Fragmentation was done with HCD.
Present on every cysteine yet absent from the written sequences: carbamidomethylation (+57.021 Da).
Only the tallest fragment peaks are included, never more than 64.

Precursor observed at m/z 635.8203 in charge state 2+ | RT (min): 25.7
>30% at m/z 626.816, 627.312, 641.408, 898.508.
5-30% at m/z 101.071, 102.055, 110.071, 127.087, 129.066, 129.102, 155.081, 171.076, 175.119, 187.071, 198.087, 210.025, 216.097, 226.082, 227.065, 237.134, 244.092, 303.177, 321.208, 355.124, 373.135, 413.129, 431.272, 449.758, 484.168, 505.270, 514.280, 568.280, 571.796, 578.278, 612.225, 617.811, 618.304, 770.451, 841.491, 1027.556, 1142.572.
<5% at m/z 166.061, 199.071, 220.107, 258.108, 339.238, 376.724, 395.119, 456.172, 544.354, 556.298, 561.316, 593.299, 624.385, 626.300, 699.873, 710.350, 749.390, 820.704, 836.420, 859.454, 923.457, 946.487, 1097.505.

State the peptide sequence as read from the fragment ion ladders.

Precursor (2+) at m/z 635.8203: neutral mass 1269.626 Da.

y ions in order from the C-terminus, measured from water plus a proton (19.018):
y1 175.119: +156.101 = R
y2 303.177: +128.058 = Q
y3 431.272: +128.095 = K
y4 544.354: +113.082 = L/I
y5 641.408: +97.054 = P
y6 770.451: +129.043 = E
y7 841.491: +71.040 = A
y8 898.508: +57.017 = G
y9 1027.556: +129.048 = E
y10 1142.572: +115.016 = D
Spacing between the final y ion and MH+: 128.06 = Q

b fragments, read from the N-terminus, starting with one proton (1.007):
b2 244.092: +243.085 = a gap consistent with D + Q, or E + N, or G + W
b3 373.135: +129.043 = E

The sequence assigned to this spectrum is QDEGAEPLKQR, and its computed mass is 1269.631 Da. Note that the steps do not separate L from I.

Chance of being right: 99%
Fragment matches: 101.071 a1, 102.055 immonium E, 129.066 int(GA), 175.119 y1, 187.071 int(EG), 216.097 a2, 226.082 b2-H2O, 227.065 b2-NH3, 244.092 b2, 258.108 int(EGA), 303.177 y2, 321.208 y5^2, 339.238 int(PLK), 355.124 b3-H2O, 373.135 b3, 376.724 y6-H2O^2, 413.129 b4-NH3, 431.272 y3, 449.758 y8^2, 484.168 b5-NH3, 505.270 y9-H2O^2, 514.280 y9^2, 544.354 y4, 571.796 y10^2, 612.225 b6-H2O, 624.385 y5-NH3, 626.816 precursor-H2O^2, 627.312 precursor-NH3^2, 641.408 y5, 770.451 y6, 841.491 y7, 898.508 y8, 1027.556 y9, 1142.572 y10